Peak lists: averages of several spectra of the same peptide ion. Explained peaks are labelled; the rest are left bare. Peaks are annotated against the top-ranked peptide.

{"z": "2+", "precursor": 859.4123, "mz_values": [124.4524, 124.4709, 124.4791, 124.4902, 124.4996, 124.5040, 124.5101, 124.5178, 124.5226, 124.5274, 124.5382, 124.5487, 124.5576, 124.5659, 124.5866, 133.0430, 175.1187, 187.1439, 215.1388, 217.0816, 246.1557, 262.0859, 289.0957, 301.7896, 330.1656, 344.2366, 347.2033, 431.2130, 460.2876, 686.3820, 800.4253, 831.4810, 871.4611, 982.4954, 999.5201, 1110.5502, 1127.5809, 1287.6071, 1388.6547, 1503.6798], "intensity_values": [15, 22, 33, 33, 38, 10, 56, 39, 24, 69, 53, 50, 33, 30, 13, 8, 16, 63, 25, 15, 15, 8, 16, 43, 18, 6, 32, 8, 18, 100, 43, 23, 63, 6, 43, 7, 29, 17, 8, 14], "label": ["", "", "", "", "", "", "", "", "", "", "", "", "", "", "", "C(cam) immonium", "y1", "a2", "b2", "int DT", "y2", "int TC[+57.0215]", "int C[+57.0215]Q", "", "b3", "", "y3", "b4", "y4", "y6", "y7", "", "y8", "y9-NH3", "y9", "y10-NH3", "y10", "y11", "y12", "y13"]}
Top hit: TLDTC[+57.0215]QQANPELTAR
Reliability: very high, 99%
Modifications: carbamidomethylation on C5; Chemical formula: C69H116N22O27S; Theoretical neutral mass: 1716.8101 Da; Share of listed intensity explained: 49%; Bonds covered: 12 of 14; Protein match: Probable cyclic di-GMP phosphodiesterase PdeN (pdeN, P76446)

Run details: The sample originates from Escherichia coli. Fragmentation technique: HCD.